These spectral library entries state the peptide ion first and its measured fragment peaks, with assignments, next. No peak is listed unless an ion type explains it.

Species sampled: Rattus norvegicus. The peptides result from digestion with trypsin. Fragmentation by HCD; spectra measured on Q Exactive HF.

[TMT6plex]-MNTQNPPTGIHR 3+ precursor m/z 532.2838
101.072(209) (imm Q)
110.072(333) (imm H)
112.087(126) (imm R-NH3)
158.092(98) (y_1-NH3)
175.119(999) (y_1)
230.171(407) (whole tag)
312.178(98) (y_2)
340.697(240) (y_6^2)
361.210(179) (b_1)
389.222(526) (y_7^2)
475.255(382) (b_2)
482.287(96) (y_4)
548.305(88) (a_3)
558.287(78) (b_3-H2O)
576.302(315) (b_3)
583.331(166) (y_5)
676.369(121) (a_4)
680.385(756) (y_6)
704.362(438) (b_4)
760.411(78) (y_7-NH3)
777.439(608) (y_7)
801.378(58) (b_5-NH3)
818.405(366) (b_5)
Estimated confidence: 99%